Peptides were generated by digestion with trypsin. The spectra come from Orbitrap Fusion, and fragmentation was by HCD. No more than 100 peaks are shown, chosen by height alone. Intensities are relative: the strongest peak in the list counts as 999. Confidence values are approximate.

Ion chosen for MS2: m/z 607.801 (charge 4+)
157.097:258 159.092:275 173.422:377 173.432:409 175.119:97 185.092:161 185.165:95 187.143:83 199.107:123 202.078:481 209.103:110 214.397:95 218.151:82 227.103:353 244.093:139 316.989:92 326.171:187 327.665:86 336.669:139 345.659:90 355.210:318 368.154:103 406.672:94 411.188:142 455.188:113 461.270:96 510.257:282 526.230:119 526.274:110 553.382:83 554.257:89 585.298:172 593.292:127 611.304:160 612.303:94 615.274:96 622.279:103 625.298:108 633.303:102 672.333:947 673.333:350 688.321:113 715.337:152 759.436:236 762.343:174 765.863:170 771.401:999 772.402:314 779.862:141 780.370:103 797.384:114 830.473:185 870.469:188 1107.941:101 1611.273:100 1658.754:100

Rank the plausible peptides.
PSPEVTWFKNENEVVSTEHAK [99%]

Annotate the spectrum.
y7 at 771.401 | y6 at 672.333 | internal-PE at 227.103 | y6 13C at 673.333 | y3 at 355.210 | y7 13C at 772.402 | b5 at 510.257 | immonium W at 159.092 | a2 at 157.097 | y8 at 870.469 | internal-PEV at 326.171 | y5 at 585.298 | b2 at 185.092 | b6 at 611.304 | b12^2 at 715.337 | b4 at 411.188 | b13^2 at 779.862 | y6^2 at 336.669 | internal-NE at 244.093 | b6-H2O at 593.292 | internal-PE-CO at 199.107 | b7 at 797.384 | internal-STEH at 455.188 | internal-HA at 209.103 | b13^2 13C at 780.370 | internal-TEH at 368.154 | b6 13C at 612.303 | y6-H2O^2 at 327.665 | y2 at 218.151

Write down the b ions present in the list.
b2, b4, b5, b6, b7, b12 and b13.